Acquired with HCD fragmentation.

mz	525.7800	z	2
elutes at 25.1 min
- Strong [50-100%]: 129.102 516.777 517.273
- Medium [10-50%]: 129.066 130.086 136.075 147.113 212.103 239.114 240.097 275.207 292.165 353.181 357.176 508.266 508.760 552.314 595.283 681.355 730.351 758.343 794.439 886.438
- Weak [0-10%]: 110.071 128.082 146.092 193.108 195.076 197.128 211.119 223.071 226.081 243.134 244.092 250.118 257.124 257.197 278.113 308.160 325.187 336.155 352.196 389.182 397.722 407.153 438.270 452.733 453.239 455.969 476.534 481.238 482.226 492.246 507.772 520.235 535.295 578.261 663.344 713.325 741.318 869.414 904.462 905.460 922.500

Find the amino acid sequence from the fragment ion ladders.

Charge 2+ and m/z 525.7800 put the neutral mass of the precursor at 1049.545 Da.

With water plus a proton (19.018) as the starting point, the y ladder from the C-terminus reads:
y1 147.113: +128.095 = K
y2 275.207: +128.094 = K
y3 438.270: +163.063 = Y
y4 552.314: +114.044 = N
y5 681.355: +129.041 = E
y6 794.439: +113.084 = L/I
y7 922.500: +128.061 = Q
Whole peptide (MH+) minus the last y ion: 128.05 = Q

Match: QQLENYKK, calculated mass 1049.551 Da. The mass differences alone cannot distinguish L from I.

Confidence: good, 90%
Peak labels: y1 at 147.113, y2 at 275.207, y3 at 438.270, y4 at 552.314, y5 at 681.355, y6 at 794.439, y6^2 at 397.722, y7 at 922.500, b2 at 257.124, b7^2 at 452.733, y1-H2O at 129.102, y1-NH3 at 130.086, y2-H2O at 257.197, y5-H2O at 663.344, y7-NH3^2 at 453.239, b2-H2O at 239.114, b2-NH3 at 240.097, b3-H2O at 352.196, b3-NH3 at 353.181, b4-H2O at 481.238, b4-NH3 at 482.226, b5-H2O at 595.283, b6-H2O at 758.343, b7-H2O at 886.438, precursor-H2O^2 at 516.777, precursor-NH3^2 at 517.273, int EN-H2O at 226.081, int LE at 243.134, int EN at 244.092, int NY-CO at 250.118, int NY at 278.113, int YK at 292.165, int LEN at 357.176, int ENY at 407.153, int LENY at 520.235, immonium Y at 136.075